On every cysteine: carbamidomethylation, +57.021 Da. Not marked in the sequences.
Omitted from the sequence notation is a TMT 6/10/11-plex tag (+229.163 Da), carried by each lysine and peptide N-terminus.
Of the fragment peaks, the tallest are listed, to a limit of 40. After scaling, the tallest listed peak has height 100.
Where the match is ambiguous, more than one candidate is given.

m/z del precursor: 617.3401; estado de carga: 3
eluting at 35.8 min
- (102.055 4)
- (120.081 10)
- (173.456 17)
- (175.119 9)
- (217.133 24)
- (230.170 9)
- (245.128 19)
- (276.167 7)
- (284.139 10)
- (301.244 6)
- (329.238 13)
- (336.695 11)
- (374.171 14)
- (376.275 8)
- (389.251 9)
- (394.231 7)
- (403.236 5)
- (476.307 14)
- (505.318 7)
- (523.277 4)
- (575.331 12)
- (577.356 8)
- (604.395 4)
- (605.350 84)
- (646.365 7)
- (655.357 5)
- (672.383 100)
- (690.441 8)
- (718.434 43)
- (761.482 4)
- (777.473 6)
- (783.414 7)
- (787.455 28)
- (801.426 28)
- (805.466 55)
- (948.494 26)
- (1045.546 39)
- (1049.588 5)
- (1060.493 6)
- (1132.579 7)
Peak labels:
| m/z | ion |
|---|---|
| 175.119 | y1 |
| 276.167 | y2 |
| 389.251 | y3 |
| 575.331 | y4 |
| 672.383 | y5 |
| 336.695 | y5++ |
| 801.426 | y6 |
| 948.494 | y7 |
| 1045.546 | y8 |
| 523.277 | y8++ |
| 1132.579 | y9 |
| 329.238 | b1 |
| 476.307 | b2 |
| 605.350 | b3 |
| 718.434 | b4 |
| 805.466 | b5 |
| 1049.588 | b7 |
| 655.357 | y5-NH3 |
| 783.414 | y6-H2O |
| 787.455 | b5-H2O |
| 301.244 | a1 |
| 577.356 | a3 |
| 690.441 | a4 |
| 777.473 | a5 |
| 217.133 | internal-PF-CO |
| 245.128 | internal-PF |
| 284.139 | internal-PW |
| 374.171 | internal-PFE |
| 102.055 | immonium E |
| 120.081 | immonium F |
| 230.170 | intact tag |
Interpretation: VFEISPFEPWITR
Confidence: very high, 99%
PTMs: only the fixed ones
Intensity explained: 90%
Cleavages seen: 12 of 12
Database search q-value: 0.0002
Source protein: NADH dehydrogenase [ubiquinone] 1 alpha subcomplex subunit 9, mitochondrial (NDUFA9, Q16795)
Species: Homo sapiens
Measured neutral mass: 1848.998 Da
Order taken from the database: none

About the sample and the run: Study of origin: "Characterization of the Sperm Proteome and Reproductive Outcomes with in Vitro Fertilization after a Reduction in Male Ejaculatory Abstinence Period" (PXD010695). The sample derives from Homo sapiens. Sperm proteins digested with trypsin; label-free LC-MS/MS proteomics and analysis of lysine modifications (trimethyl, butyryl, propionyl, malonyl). Sample details: material: sperm from semen; clinical group: normal. For digestion, trypsin was used. Measured on Orbitrap Fusion (HCD).